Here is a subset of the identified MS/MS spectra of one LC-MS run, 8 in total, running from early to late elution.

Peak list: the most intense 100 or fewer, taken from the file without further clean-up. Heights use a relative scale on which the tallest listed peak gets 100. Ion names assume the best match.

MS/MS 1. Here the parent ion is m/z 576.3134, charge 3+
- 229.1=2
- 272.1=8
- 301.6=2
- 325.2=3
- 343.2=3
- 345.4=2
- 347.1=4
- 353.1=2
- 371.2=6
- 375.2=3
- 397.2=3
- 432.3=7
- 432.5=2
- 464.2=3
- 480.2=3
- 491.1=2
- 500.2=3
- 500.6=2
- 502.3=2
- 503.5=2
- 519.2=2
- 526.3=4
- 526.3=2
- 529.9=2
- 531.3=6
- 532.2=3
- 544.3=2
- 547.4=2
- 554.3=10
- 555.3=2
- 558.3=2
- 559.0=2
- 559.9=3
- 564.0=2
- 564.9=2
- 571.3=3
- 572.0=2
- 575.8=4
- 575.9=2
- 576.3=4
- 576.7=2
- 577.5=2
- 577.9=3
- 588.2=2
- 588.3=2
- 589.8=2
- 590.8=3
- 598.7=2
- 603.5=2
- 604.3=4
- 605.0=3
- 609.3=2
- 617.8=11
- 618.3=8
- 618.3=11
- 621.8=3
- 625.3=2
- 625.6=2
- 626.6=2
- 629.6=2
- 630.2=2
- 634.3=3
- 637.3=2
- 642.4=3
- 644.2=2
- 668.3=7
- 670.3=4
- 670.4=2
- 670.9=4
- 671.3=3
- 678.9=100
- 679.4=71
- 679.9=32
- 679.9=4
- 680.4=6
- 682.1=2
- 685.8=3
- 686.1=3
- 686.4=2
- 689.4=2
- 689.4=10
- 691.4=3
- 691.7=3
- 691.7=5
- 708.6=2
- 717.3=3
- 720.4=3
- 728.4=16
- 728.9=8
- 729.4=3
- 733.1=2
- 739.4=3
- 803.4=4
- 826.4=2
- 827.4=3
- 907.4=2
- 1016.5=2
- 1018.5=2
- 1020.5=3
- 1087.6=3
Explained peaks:
y4	432.3
y5 +V	531.3
y6 +S	618.3
y7 +A	689.4
y8 +N	803.4
y12²⁺	678.9
y13²⁺ +V	728.4
b3 +GDV	272.1
b4 +V	371.2
Proposed sequence: GDVVPK[+114.0429]DVNASVATIK
Match confidence: 99%
Modifications: a diglycine remnant of ubiquitin on K6
Theoretical neutral mass: 1725.9261 Da
Bonds covered: 7 of 15
Neutral mass: 1725.918 Da
Residues whose order the peaks leave open: G1-V3, P5-V8, A13-K16

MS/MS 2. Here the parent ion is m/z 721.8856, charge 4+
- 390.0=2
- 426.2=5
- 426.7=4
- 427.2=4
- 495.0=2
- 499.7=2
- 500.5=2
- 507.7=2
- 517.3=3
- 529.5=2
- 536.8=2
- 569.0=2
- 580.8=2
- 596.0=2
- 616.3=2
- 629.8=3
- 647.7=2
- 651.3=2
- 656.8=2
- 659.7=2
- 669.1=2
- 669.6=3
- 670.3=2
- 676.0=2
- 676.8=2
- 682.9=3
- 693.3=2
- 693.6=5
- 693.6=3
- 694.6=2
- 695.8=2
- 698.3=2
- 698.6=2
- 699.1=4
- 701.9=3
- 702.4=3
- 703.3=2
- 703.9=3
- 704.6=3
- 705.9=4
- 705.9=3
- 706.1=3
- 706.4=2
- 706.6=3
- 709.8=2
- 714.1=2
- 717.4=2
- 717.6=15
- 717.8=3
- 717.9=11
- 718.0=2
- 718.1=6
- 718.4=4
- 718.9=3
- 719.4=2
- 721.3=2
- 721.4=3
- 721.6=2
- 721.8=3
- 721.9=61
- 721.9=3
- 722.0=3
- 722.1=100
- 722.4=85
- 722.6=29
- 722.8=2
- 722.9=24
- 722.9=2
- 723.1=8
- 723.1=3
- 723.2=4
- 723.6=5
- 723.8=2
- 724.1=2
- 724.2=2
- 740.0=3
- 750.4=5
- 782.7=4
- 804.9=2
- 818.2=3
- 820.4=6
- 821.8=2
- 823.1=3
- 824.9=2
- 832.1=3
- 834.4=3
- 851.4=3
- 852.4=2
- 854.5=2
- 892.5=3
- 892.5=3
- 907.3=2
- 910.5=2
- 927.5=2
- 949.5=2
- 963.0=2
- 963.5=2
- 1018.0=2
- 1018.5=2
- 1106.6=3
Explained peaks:
y6	693.3
y7 +G	750.4
y8 +T	851.4
y8²⁺	426.2
y21³⁺	820.4
y8-NH3	834.4
b6-NH3	651.3
prec-H2O⁴⁺	717.6
y8+i	852.4
Proposed sequence: NPNTIKNYSILLRYQSKTGVM[+15.9949]NVSK
Match confidence: 98%
Modifications: oxidation on M21
Theoretical neutral mass: 2883.5277 Da
Bonds covered: 4 of 24
Neutral mass: 2883.513 Da
Residues whose order the peaks leave open: N1-T4, I5-K17, V20-K25

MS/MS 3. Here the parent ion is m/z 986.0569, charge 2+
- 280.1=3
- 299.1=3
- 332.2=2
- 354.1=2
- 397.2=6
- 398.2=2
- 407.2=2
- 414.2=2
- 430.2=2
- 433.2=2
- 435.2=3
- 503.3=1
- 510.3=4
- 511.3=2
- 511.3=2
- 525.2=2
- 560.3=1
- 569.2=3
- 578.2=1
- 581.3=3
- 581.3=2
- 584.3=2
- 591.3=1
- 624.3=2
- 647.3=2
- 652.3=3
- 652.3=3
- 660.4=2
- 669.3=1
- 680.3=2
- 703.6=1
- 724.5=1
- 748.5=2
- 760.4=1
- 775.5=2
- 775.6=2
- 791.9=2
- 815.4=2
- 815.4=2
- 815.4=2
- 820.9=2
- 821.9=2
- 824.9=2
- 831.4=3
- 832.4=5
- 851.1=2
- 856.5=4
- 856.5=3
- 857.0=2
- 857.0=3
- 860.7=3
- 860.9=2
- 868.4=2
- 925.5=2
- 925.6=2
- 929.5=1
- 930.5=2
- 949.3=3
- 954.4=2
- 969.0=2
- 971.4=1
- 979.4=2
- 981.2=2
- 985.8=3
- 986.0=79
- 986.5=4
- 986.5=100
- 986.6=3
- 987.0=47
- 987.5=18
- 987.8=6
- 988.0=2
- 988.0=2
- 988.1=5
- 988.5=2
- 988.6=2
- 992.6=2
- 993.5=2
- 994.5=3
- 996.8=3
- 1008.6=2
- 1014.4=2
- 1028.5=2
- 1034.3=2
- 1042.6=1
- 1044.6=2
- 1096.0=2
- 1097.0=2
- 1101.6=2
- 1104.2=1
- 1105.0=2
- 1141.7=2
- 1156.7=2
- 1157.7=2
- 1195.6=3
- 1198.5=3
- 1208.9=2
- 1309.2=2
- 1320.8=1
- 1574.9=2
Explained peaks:
y5	503.3
y6 +G	560.3
y7 +S	647.3
y8 +L	760.4
y9 +A	831.4
y10 +V	930.5
y12 +LL	1156.7
y13²⁺ +Y	660.4
y16 +IAA	1574.9
y17²⁺ +H	856.5
b3 +MKH	397.2
b4 +I	510.3
b5 +A	581.3
b6 +A	652.3
b7 +Y	815.4
b16²⁺	820.9
y9-H2O²⁺	407.2
a6	624.3
b3+i	398.2
b4+i	511.3
Proposed sequence: MKHIAAYLLVALSGATPSK
Match confidence: 99%
Modifications: none
Theoretical neutral mass: 1970.1023 Da
Bonds covered: 13 of 18
Neutral mass: 1970.099 Da
Residues whose order the peaks leave open: M1-K2, A15-T16, P17-K19

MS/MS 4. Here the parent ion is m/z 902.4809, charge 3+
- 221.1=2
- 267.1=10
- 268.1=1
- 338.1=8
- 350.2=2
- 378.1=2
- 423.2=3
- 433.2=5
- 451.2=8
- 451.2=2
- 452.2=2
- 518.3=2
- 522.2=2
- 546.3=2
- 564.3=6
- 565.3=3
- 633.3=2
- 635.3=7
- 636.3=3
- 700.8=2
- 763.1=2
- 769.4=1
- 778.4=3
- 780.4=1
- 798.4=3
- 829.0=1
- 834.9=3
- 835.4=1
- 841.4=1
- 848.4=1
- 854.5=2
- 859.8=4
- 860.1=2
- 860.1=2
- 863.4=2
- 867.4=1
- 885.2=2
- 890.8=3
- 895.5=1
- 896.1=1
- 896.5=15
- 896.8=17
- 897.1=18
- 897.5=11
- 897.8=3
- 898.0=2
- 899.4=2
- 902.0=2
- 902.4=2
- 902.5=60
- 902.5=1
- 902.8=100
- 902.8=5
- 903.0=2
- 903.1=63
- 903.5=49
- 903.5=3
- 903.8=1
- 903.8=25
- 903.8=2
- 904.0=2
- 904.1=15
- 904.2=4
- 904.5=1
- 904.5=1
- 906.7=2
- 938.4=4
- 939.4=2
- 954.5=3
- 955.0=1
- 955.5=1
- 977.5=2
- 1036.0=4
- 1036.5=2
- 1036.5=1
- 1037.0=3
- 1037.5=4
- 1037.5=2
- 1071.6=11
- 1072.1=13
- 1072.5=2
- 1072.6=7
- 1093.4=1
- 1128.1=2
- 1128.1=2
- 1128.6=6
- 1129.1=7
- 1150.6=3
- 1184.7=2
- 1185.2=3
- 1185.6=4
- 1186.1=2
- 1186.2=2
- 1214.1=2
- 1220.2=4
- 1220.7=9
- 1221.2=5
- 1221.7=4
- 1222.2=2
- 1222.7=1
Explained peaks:
y7	867.4
y8 +A	938.4
y9 +V	1037.5
y10 +I	1150.6
y16²⁺	904.5
y17²⁺ +T	954.5
y18²⁺ +Y	1036.0
y19²⁺ +A	1072.1
y20²⁺ +L	1128.6
y21²⁺ +L	1185.2
y22²⁺ +A	1220.2
b2 +EH	267.1
b3 +A	338.1
b4 +L	451.2
b5 +L	564.3
b6 +A	635.3
b7 +Y	798.4
b8 +T	899.4
b14²⁺	778.4
b15²⁺ +I	834.9
b7-H2O	780.4
a4	423.2
prec-H2O³⁺	896.8
b6+i	636.3
y8+i	939.4
Proposed sequence: EHALLAYTLGVKQMIVATNKFDDK
Match confidence: 99%
Modifications: none
Theoretical neutral mass: 2704.4258 Da
Bonds covered: 11 of 23
Neutral mass: 2704.421 Da
Residues whose order the peaks leave open: E1-H2, L9-M14, T18-K24

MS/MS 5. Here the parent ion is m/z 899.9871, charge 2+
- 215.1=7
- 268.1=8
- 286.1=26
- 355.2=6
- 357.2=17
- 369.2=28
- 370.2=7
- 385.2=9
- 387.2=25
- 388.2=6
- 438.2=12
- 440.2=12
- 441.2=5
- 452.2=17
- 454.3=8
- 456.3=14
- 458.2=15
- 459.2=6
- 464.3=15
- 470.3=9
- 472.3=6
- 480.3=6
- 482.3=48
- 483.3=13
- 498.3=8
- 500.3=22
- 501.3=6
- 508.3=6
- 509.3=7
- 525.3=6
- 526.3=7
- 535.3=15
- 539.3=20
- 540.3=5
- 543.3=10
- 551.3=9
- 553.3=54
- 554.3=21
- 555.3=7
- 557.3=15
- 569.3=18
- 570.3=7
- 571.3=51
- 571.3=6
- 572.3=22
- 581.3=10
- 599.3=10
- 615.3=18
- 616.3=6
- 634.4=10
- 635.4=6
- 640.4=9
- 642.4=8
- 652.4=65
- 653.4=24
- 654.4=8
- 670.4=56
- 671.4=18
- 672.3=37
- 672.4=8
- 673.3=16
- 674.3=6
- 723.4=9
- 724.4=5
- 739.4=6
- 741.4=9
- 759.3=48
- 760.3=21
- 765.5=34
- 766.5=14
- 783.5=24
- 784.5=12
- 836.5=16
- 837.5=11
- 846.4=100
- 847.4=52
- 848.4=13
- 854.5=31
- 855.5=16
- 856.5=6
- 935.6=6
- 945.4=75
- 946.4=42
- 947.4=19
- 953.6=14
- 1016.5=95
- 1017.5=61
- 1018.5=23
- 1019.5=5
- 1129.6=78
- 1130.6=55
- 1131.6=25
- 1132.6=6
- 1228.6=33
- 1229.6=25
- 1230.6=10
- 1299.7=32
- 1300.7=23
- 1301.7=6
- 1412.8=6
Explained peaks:
y3 +YNR	452.2
y4 +Y	615.3
y5 +G	672.3
y6 +S	759.3
y7 +S	846.4
y8 +V	945.4
y9 +A	1016.5
y10 +I	1129.6
y11 +V	1228.6
y12 +A	1299.7
y13 +L	1412.8
b2 +TI	215.1
b3 +A	286.1
b4 +T	387.2
b5 +L	500.3
b6 +A	571.3
b7 +V	670.4
b8 +I	783.5
b9 +A	854.5
b10 +V	953.6
b3-H2O	268.1
b4-H2O	369.2
b5-H2O	482.3
b6-H2O	553.3
b7-H2O	652.4
b8-H2O	765.5
b9-H2O	836.5
b10-H2O	935.6
a5	472.3
a6	543.3
a7	642.4
b4+i	388.2
b5-H2O+i	483.3
b5+i	501.3
b6-H2O+i	554.3
y4+i	616.3
b7-H2O+i	653.4
b7+i	671.4
y6+i	760.3
b8-H2O+i	766.5
b8+i	784.5
b9-H2O+i	837.5
y7+i	847.4
b9+i	855.5
y8+i	946.4
y9+i	1017.5
y10+i	1130.6
y11+i	1229.6
y12+i	1300.7
Proposed sequence: TIATLAVIAVSSGYYNR
Match confidence: 99%
Modifications: none
Theoretical neutral mass: 1797.9625 Da
Bonds covered: 13 of 16
Neutral mass: 1797.960 Da
Residues whose order the peaks leave open: T1-I2, Y15-R17

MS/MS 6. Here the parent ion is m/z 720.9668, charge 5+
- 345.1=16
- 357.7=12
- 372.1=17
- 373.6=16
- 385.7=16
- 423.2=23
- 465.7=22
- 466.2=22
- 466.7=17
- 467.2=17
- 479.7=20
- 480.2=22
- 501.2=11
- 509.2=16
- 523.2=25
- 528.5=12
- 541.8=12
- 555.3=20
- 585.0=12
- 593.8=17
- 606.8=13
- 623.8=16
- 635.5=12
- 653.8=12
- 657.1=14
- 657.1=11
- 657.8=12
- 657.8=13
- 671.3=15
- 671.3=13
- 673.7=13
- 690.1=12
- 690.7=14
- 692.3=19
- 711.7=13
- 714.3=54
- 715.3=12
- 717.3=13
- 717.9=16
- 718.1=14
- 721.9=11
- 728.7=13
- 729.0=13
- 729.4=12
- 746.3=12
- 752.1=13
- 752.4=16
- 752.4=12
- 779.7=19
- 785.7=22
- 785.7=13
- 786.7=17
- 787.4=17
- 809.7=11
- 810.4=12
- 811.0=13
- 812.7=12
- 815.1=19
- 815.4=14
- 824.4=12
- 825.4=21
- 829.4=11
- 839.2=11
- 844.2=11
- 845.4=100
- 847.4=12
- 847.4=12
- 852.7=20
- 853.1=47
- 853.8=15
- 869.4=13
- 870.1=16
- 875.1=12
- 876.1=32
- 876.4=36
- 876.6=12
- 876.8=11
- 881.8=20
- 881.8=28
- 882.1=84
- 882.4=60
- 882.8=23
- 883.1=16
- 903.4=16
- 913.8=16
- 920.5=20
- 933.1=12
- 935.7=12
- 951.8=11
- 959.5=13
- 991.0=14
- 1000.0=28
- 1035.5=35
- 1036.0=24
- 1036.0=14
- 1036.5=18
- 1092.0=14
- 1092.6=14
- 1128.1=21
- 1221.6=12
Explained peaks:
y7	903.4
y15²⁺	935.7
y16²⁺ +E	1000.0
y17²⁺ +A	1035.5
y18²⁺ +I	1092.0
y21²⁺ +STA	1221.6
y22³⁺ +N	853.1
y23³⁺ +S	882.1
b6	714.3
b7 +M	845.4
b6+i	715.3
Proposed sequence: VQRAVC[+57.0215]MISNSTAIAEVFARIDHKFDLMYSK
Match confidence: 99%
Modifications: carbamidomethylation on C6
Theoretical neutral mass: 3599.8051 Da
Bonds covered: 10 of 30
Neutral mass: 3599.798 Da
Residues whose order the peaks leave open: V1-C6, S11-A13, V17-K24, F25-K31

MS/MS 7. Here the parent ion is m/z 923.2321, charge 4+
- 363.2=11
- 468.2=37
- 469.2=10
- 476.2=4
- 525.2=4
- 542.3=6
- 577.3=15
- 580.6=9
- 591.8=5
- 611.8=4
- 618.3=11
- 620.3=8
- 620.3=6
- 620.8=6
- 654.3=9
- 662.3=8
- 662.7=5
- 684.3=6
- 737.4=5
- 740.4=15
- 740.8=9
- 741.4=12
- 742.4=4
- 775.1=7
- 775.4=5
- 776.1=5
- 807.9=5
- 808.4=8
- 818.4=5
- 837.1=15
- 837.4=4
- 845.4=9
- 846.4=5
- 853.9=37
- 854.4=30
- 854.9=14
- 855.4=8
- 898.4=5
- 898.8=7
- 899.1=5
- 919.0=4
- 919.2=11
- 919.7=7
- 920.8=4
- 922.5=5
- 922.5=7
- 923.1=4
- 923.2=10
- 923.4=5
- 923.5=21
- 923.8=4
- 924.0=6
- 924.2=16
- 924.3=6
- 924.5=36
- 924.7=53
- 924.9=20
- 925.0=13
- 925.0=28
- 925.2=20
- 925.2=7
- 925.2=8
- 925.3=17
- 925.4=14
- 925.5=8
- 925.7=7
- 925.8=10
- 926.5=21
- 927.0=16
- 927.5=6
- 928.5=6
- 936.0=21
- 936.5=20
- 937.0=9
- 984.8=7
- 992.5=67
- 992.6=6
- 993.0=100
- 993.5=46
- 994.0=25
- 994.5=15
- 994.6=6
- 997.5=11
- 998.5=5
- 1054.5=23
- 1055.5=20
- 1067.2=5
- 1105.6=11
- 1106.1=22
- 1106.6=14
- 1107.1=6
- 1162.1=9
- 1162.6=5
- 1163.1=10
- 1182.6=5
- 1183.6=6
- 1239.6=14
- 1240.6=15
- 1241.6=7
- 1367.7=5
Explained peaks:
y3 +SEK	363.2
y4 +L	476.2
y5 +T	577.3
y6 +Y	740.4
y7 +W	926.5
y8 +A	997.5
y9 +G	1054.5
y10 +Q	1182.6
y11 +G	1239.6
y12 +Q	1367.7
y13²⁺ +L	740.8
y15²⁺ +PE	853.9
b18²⁺	936.0
b19²⁺ +I	993.0
b21²⁺ +PE	1106.1
b22²⁺ +L	1162.1
b24³⁺ +QG	837.1
b18-H2O²⁺	927.0
y8+i	998.5
Proposed sequence: SSEVFHSRLAMLGVVGSLIPELQGQGAWYTLSEK
Match confidence: 90%
Modifications: none
Theoretical neutral mass: 3688.8923 Da
Bonds covered: 13 of 33
Neutral mass: 3688.899 Da
Residues whose order the peaks leave open: S1-L18, P20-E21, S32-K34

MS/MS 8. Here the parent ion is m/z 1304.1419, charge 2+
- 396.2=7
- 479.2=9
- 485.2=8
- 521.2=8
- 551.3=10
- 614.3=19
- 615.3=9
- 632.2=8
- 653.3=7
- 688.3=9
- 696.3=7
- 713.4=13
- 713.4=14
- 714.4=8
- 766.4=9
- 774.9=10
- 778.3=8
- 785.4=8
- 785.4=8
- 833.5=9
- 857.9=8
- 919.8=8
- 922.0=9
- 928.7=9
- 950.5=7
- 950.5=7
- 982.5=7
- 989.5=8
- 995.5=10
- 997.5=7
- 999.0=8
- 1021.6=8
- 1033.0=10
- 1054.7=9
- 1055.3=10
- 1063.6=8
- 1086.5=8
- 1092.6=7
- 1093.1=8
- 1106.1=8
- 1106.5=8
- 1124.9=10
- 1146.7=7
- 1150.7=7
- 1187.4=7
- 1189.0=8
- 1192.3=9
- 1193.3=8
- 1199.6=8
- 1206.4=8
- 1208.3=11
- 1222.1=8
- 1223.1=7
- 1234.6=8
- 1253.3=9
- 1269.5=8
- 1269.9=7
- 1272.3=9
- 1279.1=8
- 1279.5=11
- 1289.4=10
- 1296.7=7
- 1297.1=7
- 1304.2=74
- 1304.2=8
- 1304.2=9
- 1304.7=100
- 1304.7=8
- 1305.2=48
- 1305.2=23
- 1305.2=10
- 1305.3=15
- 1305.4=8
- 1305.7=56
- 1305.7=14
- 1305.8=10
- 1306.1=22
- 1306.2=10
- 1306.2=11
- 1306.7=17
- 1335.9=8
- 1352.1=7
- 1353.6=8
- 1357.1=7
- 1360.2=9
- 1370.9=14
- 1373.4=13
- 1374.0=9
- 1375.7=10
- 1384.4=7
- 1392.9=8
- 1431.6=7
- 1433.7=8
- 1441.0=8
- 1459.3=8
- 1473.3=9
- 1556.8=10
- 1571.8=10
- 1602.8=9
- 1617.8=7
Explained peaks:
y8	950.5
y9 +A	1021.6
y10 +A	1092.6
b6	614.3
b7 +V	713.4
b6+i	615.3
b7+i	714.4
Proposed sequence: TGNDLIVAGYC[+57.0215]MYGAATELVITFK
Match confidence: 90%
Modifications: carbamidomethylation on C11
Theoretical neutral mass: 2606.2760 Da
Bonds covered: 5 of 23
Neutral mass: 2606.269 Da
Residues whose order the peaks leave open: T1-I6, A8-G14, T17-K24

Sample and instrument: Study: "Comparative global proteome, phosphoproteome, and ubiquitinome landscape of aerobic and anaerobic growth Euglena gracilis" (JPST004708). Organism: Euglena gracilis. Conditions of this sample: strain: NIES-48; material: cells; treatment: aerobic; medium: nitrogen-free modified Cramer-Myers medium pH 3.5; extract: K-epsilon-GG ubiquitin remnant peptide enrichment; method: timsTOF HT, 60 min gradient, DDA. The proteins underwent trypsin digestion. Fragment masses are of low resolution, good to about 0.5 m/z.